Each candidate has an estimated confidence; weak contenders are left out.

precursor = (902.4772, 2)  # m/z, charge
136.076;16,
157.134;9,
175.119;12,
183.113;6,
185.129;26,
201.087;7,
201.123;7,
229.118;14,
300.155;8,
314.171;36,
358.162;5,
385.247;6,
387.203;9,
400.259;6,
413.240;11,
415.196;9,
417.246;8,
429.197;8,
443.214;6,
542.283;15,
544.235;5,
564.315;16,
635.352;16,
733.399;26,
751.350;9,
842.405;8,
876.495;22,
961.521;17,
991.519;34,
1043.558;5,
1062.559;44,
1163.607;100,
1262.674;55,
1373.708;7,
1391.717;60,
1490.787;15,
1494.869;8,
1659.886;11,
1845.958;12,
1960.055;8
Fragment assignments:
175.119 y_1+
417.246 y_3+
564.315 y_4+
635.352 y_5+
876.495 y_7+
991.519 y_8+
1062.559 y_9+
1163.607 y_10+
1262.674 y_11+
1391.717 y_12+
1490.787 y_13+
185.129 b_2+
314.171 b_3+
413.240 b_4+
542.283 b_5+
1373.708 y_12-H2O+
157.134 a_2+
385.247 a_4+
183.113 internal VT-H2O
201.087 internal AE
201.123 internal VT
229.118 internal EV
300.155 internal AEV
358.162 internal EVE
429.197 internal AEVE
Best candidate: LAEVEVTADQLAFLER (99%)
Modified residues: none
Chemical formula: C80H130N20O27
Theoretical neutral mass: 1802.9414 Da
Explained intensity: 78%
Protein match: Nicotinate phosphoribosyltransferase 1 (pncB1, Q9HUP4)
Location: 63-78
Order taken from the database: L1-A2, Q10-L11, L14-E15

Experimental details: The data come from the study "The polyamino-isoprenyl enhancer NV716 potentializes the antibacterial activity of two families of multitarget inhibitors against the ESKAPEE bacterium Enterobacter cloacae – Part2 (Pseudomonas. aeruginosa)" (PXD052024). Sample source (organism): Pseudomonas aeruginosa BWHPSA046. Sample details: strain: PAO1; material: total cell lysate; extract: streptavidin enrichment of desthiobiotin-clicked proteins. enzyme=trypsin. Spectrometer: Q Exactive Plus. The software merged each recognised isotope cluster into one peak at charge 1.